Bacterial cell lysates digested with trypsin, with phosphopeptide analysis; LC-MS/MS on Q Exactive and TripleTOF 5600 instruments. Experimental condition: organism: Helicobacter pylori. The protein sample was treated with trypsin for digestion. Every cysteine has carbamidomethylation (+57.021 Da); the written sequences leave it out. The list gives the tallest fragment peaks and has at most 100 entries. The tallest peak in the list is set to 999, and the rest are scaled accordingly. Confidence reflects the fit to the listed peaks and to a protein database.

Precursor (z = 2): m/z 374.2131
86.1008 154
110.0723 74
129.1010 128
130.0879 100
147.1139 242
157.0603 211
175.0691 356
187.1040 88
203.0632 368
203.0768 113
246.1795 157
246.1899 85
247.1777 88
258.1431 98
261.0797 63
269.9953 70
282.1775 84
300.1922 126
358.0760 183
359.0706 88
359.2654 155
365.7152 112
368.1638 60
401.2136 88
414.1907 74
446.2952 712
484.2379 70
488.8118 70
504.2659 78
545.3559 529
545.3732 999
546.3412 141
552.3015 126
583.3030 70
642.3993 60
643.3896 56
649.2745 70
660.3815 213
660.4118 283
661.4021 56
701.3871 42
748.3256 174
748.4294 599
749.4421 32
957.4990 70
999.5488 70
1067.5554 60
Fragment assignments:
  129.1010 y1-18
  130.0879 y1-17
  147.1139 y1
  175.0691 a2
  203.0632 b2
  246.1795 y2
  282.1775 internal VSI-18
  300.1922 internal VSI
  359.2654 y3
  446.2952 y4
  484.2379 b5-18
  545.3732 y5
  583.3030 b6-18
  660.3815 y6
ID: SDVSIVK
Match confidence: very likely, 90%
Precursor error: -7.7 ppm | Share of listed intensity explained: 48% | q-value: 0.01 | Order not fixed by the main ion series: none